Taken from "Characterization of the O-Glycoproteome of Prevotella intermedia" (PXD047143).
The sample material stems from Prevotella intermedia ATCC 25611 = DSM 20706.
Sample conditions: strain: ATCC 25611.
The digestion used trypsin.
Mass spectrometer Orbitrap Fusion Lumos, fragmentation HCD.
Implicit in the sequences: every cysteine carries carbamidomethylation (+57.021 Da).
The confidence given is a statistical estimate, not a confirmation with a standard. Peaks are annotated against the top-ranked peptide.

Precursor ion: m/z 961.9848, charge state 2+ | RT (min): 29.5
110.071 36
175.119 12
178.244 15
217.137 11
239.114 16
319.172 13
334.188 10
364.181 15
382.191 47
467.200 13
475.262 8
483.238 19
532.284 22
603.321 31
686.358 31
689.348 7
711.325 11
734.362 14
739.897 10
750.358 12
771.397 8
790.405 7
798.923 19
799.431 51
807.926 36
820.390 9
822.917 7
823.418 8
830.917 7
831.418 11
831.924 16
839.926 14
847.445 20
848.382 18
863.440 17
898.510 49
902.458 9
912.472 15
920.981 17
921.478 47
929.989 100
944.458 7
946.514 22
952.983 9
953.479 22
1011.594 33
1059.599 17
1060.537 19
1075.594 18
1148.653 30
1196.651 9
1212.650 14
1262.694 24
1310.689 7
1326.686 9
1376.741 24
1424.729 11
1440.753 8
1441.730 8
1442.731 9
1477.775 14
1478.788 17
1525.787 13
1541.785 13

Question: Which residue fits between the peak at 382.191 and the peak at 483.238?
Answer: The spacing of 101.047 matches threonine (T), whose residue mass is 101.048.

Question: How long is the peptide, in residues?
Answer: Residue count: 18.

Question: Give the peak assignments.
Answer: 110.071 (imm H); 175.119 (y1); 217.137 (a2); 319.172 (y3); 364.181 (b3-H2O); 382.191 (b3); 467.200 (internal HTNN); 475.262 (y5); 483.238 (b4); 532.284 (y6); 603.321 (y7); 686.358 (y8-CH4SO); 711.325 (b6); 750.358 (y8); 771.397 (y15^2+); 807.926 (y16-CH4SO^2+); 820.390 (a7); 830.917 (y16-H2O^2+); 831.418 (b16^2+); 831.924 (b16^2+ M+1); 839.926 (y16^2+); 848.382 (b7); 863.440 (y9); 898.510 (y10-CH4SO); 929.989 (precursor-CH4SO^2+); 952.983 (precursor-H2O^2+); 953.479 (precursor-NH3^2+); 1011.594 (y11-CH4SO); 1060.537 (b9); 1075.594 (y11); 1148.653 (y12-CH4SO); 1212.650 (y12); 1262.694 (y13-CH4SO); 1326.686 (y13); 1376.741 (y14-CH4SO); 1441.730 (b14-CH4SO); 1442.731 (b14-CH4SO M+1); 1541.785 (y15)

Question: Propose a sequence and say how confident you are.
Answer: MIHTNNHLVIM[+15.9949]AGGVGSR
Estimated confidence: high, 99%
Also possible: none

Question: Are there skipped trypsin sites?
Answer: No missed sites.